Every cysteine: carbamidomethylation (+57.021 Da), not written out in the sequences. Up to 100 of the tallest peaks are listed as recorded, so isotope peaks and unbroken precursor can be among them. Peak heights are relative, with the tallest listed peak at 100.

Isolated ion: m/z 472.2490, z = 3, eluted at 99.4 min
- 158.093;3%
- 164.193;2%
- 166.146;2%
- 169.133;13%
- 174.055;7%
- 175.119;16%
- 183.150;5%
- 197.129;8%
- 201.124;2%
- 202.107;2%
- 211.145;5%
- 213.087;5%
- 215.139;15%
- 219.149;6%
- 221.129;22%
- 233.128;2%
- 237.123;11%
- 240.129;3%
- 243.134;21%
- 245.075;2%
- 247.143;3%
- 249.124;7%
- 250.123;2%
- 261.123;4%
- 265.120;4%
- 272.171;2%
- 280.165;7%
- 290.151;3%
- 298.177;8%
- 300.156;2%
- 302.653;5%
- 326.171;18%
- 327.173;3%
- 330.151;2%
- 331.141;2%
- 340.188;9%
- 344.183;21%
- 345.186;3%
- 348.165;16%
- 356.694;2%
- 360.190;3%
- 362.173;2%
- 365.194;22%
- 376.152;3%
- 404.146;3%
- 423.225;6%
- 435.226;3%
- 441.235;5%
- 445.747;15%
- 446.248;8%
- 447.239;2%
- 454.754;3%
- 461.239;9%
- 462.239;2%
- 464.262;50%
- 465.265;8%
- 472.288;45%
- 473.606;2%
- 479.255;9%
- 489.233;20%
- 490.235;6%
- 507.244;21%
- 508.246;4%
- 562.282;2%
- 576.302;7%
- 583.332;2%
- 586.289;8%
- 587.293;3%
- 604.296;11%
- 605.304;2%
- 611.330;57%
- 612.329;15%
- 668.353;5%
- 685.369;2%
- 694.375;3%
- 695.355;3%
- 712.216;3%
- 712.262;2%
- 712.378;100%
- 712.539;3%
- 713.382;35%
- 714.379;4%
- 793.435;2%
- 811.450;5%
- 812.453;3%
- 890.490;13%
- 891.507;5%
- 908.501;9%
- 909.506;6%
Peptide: IETYPVTFVW[+3.9949]R
ID confidence: probable, 90%
Mods: oxidation to kynurenine on W10; Calculated mass: 1413.7293 Da; Precursor mass error: -2.9 ppm; Share of listed intensity explained: 81%; Organism: Ramazzottius varieornatus; Measured neutral mass: 1413.725 Da; Order taken from the database: I1-E2
Fragment assignments: y1-NH3+ at 158.093, int(PV-CO) at 169.133, y1+ at 175.119, int(PV) at 197.129, int(VT) at 201.124, a2+ at 215.139, int(FV-CO) at 219.149, int(TF-CO) at 221.129, int(YP-CO) at 233.128, int(TY-CO) at 237.123, b2+ at 243.134, int(FV) at 247.143, int(TF) at 249.124, int(YP) at 261.123, int(TY) at 265.120, int(PVT-H2O) at 280.165, int(VW[+3.9949]) at 290.151, int(PVT) at 298.177, b3-H2O+ at 326.171, b3-H2O+ 13C at 327.173, b3+ at 344.183, b3+ 13C at 345.186, y2-NH3+ at 348.165, y5++ at 356.694, int(YPV) at 360.190, int(TYP) at 362.173, y2+ at 365.194, y7-H2O++ at 445.747, y3-H2O+ at 446.248, y3-NH3+ at 447.239, y7++ at 454.754, int(TYPV) at 461.239, int(TYPV) 13C at 462.239, y3+ at 464.262, y3+ 13C at 465.265, b4-H2O+ at 489.233, b4-H2O+ 13C at 490.235, b4+ at 507.244, b4+ 13C at 508.246, a5+ at 576.302, b5-H2O+ at 586.289, b5-H2O+ 13C at 587.293, b5+ at 604.296, b5+ 13C at 605.304, y4+ at 611.330, y4+ 13C at 612.329, y5-NH3+ at 695.355, y5+ at 712.378, y5+ 13C at 713.382, y5+ 13C2 at 714.379, y6-H2O+ at 793.435, y6+ at 811.450, y6+ 13C at 812.453, y7-H2O+ at 890.490, y7+ at 908.501, y7+ 13C at 909.506

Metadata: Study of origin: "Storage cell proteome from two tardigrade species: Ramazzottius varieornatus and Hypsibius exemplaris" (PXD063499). Organisms in this study: Ramazzottius varieornatus and Hypsibius exemplaris. The sample: material: storage cells; treatment: starved 48 h. Digestion protease: trypsin. Setup: Orbitrap Exploris 480, HCD.